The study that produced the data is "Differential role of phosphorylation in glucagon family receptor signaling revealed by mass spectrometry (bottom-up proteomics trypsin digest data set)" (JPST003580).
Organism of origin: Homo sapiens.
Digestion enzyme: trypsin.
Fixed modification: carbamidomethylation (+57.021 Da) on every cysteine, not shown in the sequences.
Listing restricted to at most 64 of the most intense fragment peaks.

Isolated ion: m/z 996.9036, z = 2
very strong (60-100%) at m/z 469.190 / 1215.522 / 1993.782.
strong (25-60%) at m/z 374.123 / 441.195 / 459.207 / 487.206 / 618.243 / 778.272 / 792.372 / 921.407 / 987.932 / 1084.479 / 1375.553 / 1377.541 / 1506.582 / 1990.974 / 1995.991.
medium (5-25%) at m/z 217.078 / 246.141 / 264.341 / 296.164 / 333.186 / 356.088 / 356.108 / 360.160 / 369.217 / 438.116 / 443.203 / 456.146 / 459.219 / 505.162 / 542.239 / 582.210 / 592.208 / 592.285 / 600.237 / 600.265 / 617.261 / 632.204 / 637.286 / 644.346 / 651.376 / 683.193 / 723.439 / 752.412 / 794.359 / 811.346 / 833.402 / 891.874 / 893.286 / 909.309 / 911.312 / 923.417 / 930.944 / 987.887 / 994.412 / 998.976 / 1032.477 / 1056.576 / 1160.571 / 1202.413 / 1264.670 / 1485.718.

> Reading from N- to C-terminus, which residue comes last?
K, lysine.

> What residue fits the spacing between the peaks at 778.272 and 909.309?
The gap comes to 131.037. The residue that fits is methionine (M), residue mass 131.040.

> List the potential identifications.
#1 EEDIMCMYEAEMQWK, very high

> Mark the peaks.
333.186 -> y2, 356.108 -> b3-H2O, 360.160 -> int(DIM), 374.123 -> b3, 459.207 -> a4, 469.190 -> b4-H2O, 487.206 -> b4, 592.285 -> y4, 600.237 -> b5-H2O, 618.243 -> b5, 778.272 -> b6, 792.372 -> y6, 909.309 -> b7, 921.407 -> y7, 987.887 -> prec-H2O^2, 1084.479 -> y8, 1215.522 -> y9, 1375.553 -> y10, 1506.582 -> y11

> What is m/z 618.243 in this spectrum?
m/z 618.243 is labelled b5, which refers to the first 5 residues (EEDIM), charge 1+.